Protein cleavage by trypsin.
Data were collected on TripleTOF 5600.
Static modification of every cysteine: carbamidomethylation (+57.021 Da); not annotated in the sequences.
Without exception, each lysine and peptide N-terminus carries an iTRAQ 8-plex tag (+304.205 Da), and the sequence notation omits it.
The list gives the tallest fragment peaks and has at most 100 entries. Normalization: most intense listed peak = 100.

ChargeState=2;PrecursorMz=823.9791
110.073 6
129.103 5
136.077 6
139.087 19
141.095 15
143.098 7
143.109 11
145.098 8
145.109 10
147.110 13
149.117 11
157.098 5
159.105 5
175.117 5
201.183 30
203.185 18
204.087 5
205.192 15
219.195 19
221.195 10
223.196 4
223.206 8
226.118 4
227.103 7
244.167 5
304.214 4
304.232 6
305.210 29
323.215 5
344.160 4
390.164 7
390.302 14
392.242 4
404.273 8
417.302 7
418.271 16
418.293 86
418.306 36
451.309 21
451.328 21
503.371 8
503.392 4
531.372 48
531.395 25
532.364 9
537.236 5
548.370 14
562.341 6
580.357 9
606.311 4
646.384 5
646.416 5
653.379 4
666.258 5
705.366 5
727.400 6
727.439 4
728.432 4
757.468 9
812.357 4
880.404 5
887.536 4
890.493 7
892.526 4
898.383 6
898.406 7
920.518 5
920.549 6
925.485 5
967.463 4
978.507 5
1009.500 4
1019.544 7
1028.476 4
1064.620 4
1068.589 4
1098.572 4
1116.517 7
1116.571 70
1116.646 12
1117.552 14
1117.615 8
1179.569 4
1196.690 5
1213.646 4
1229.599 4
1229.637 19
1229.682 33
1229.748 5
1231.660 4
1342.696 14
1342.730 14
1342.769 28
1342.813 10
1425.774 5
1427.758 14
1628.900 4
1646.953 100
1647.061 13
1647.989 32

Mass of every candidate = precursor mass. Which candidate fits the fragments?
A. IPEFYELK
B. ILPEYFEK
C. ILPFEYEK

Candidate B. b and y ions that find a matching peak: 3 for A, 11 for B and 7 for C.

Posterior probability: 99%
What each peak is:
1646.953	p
418.293	b1
1116.571	y6
531.372	b2
1229.682	y7
305.210	whole tag
451.309	y1
390.302	a1
757.468	b4
580.357	y2
890.493	y4
390.164	internal PEY
1019.544	y5
920.549	b5
562.341	y2-18
136.077	immonium Y
503.392	a2
727.439	y3
1098.572	y6-18